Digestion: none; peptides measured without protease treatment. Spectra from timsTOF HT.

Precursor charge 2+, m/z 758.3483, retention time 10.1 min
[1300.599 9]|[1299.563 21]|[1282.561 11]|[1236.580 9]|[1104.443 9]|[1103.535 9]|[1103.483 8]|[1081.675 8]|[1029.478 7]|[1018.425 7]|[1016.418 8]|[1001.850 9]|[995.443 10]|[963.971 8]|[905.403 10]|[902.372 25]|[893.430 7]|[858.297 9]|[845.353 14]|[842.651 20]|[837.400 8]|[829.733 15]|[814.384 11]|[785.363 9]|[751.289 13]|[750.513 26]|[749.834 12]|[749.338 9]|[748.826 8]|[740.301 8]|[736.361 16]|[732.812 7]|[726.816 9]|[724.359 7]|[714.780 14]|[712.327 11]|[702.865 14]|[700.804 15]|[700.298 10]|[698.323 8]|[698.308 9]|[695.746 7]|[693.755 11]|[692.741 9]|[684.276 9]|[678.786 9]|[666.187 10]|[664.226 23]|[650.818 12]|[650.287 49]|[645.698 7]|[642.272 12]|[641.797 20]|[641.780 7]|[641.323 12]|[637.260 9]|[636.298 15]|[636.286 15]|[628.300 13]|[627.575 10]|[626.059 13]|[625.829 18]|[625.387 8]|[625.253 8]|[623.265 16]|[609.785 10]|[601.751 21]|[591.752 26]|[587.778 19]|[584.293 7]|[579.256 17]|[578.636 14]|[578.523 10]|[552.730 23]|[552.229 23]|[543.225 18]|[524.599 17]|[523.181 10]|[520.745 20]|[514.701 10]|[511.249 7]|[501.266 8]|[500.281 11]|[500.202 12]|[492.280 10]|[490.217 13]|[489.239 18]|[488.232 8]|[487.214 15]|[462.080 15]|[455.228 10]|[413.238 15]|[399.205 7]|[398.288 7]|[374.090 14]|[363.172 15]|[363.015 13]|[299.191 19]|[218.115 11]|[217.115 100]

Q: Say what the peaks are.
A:
217.115 → y2+ +PT
413.238 → y4+ +PV
1029.478 → y10+
698.323 → b7+
845.353 → b8+ +M[Oxidation]
902.372 → b9+ +G
1016.418 → b10+ +N
552.229 → b11++ +S
1299.563 → b13+ +PV
650.287 → b13++
500.202 → b10-NH3++
543.225 → b11-H2O++
591.752 → b12-H2O++
1282.561 → b13-NH3+
641.780 → b13-NH3++
749.338 → precursor-H2O++
749.834 → precursor-NH3++
218.115 → y2+ iso1
552.730 → b11++ iso1

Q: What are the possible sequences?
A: ARSGDPNM[Oxidation]GNSPVPT (0.99)

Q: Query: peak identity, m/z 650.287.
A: The peak at m/z 650.287 comes from b13++, that is, the first 13 residues (ARSGDPNMGNSPV), charge 2+.

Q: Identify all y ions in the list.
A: y2, y4 and y10.

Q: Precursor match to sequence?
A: Calculated m/z: 758.3465; error: +2.4 ppm.